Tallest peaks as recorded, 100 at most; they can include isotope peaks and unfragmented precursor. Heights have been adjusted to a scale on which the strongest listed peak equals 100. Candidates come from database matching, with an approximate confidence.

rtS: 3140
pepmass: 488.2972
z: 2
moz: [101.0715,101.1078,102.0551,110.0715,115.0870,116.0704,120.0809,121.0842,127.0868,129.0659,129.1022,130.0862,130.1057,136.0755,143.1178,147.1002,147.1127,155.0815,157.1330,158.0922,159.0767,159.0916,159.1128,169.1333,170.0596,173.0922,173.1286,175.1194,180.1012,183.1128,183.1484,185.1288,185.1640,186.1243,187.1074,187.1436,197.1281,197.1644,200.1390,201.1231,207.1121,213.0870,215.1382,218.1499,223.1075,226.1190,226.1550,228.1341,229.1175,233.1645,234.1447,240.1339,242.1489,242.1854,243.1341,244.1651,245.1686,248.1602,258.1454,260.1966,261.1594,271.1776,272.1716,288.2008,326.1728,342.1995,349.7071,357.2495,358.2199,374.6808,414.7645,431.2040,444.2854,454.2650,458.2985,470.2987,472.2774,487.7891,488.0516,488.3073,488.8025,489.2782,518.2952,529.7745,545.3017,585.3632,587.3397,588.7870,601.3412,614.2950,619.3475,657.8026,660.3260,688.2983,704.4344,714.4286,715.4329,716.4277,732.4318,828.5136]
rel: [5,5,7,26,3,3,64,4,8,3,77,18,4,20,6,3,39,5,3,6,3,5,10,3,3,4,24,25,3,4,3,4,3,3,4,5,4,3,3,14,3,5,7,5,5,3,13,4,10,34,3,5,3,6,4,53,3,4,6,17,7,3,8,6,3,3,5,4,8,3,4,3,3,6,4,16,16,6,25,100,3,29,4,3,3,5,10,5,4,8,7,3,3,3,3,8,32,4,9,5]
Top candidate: FLKETIPK
Confidence: very high, 99%
Other possibilities: none close
PTMs: none | Chemical formula: C47H78N10O12 | Calculated monoisotopic mass: 974.5801 Da | Mass error: -0.2 ppm | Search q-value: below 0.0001 | From protein: Regulator of microtubule dynamics protein 2 (Rmdn2, Q8BSE0) | Protein's organism: Mus musculus | Measured neutral mass: 974.580 Da | Order not shown by the fragments: none
Ions assigned: 147.1127 [y1+], 244.1651 [y2+], 357.2495 [y3+], 458.2985 [y4+], 587.3397 [y5+], 715.4329 [y6+], 358.2199 [y6++], 828.5136 [y7+], 414.7645 [y7++], 261.1594 [b2+], 518.2952 [b4+], 619.3475 [b5+], 732.4318 [b6+], 129.1022 [y1-H2O+], 130.0862 [y1-NH3+], 226.1550 [y2-H2O+], 349.7071 [y6-NH3++], 601.3412 [b5-H2O+], 714.4286 [b6-H2O+], 233.1645 [a2+], 704.4344 [a6+], 472.2774 [internal LKET], 101.1078 [K immonium], 102.0551 [E immonium], 120.0809 [F immonium], 121.0842 [F immonium isotope], 130.1057 [y1-H2O+ isotope], 245.1686 [y2+ isotope]

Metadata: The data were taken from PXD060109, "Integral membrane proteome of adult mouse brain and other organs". organism=Mus musculus. The sample: genotype: wild type; material: lung; extract: integral membrane fraction (carbonate-extracted); time: adult. enzyme=trypsin.